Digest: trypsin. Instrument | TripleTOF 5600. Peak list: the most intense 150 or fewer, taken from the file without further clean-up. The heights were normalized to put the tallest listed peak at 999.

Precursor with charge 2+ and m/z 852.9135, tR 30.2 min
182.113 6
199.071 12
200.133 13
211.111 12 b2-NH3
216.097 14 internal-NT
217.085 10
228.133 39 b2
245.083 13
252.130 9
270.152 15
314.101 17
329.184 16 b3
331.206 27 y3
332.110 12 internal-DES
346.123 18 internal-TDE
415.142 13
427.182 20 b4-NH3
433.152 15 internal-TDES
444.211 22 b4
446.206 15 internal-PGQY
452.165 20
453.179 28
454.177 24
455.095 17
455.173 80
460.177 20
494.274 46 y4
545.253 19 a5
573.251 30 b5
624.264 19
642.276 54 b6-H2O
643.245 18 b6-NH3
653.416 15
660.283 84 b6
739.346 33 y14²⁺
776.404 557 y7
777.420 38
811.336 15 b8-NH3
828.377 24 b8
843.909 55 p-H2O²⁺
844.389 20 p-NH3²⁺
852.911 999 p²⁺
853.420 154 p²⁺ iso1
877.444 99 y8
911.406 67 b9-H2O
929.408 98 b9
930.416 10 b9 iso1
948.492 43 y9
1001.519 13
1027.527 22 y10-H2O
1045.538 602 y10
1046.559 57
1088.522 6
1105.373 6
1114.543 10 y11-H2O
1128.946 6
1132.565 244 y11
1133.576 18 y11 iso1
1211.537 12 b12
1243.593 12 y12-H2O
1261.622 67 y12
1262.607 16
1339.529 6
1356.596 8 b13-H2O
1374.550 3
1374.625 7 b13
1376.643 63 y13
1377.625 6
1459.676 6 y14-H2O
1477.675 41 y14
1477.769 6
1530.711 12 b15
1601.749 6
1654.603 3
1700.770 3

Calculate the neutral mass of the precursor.
1703.812 Da [(m/z − 1.00728) × 2].

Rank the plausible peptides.
#1 LNTDESPATPGQYGVR | very high